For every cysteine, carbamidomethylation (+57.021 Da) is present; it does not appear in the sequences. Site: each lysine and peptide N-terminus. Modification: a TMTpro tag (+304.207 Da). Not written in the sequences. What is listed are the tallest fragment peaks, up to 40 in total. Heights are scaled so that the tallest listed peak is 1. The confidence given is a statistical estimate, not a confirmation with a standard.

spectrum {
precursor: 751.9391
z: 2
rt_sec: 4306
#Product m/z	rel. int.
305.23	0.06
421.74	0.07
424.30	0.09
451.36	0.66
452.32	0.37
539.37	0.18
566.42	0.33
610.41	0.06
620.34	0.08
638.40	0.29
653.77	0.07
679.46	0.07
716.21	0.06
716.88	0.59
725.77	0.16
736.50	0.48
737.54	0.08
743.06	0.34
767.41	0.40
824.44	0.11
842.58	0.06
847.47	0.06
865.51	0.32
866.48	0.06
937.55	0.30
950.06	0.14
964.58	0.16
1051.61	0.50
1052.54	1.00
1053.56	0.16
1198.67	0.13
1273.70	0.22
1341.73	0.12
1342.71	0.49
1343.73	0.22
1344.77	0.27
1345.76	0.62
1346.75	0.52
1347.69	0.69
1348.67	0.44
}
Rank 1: FSVEGIDK (almost certain, 99%)
Modified residues: only the fixed ones
Chemical formula: C56[13C]14H113N11[15N]4O20
Calculated mass: 1501.8637 Da
Error: -0.1 ppm
Share of listed intensity explained: 52%
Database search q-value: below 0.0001
Taxon: Streptomyces formicae
Identified fragments:
* 451.36 = y(1)+
* 566.42 = y(2)+
* 679.46 = y(3)+
* 736.50 = y(4)+
* 865.51 = y(5)+
* 964.58 = y(6)+
* 1051.61 = y(7)+
* 539.37 = b(2)+
* 638.40 = b(3)+
* 767.41 = b(4)+
* 824.44 = b(5)+
* 937.55 = b(6)+
* 1052.54 = b(7)+
* 847.47 = y(5)-H2O+
* 620.34 = b(3)-H2O+
* 424.30 = a(1)+
* 610.41 = a(3)+
* 743.06 = precursor-H2O++
* 737.54 = y(4)+ 13C
* 866.48 = y(5)+ 13C
* 1053.56 = b(7)+ 13C

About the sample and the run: The sample comes from Streptomyces formicae. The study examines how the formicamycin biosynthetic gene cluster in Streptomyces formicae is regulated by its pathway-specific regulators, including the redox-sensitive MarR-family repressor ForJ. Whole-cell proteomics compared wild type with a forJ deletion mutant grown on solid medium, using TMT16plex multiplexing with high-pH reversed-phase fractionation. The sample: material: whole-cell biomass; medium: SFM agar; time: 5 days growth. Proteolysis: trypsin. Instrument: Orbitrap Eclipse (fragmentation by CID). Fragment tolerance: 0.5 m/z.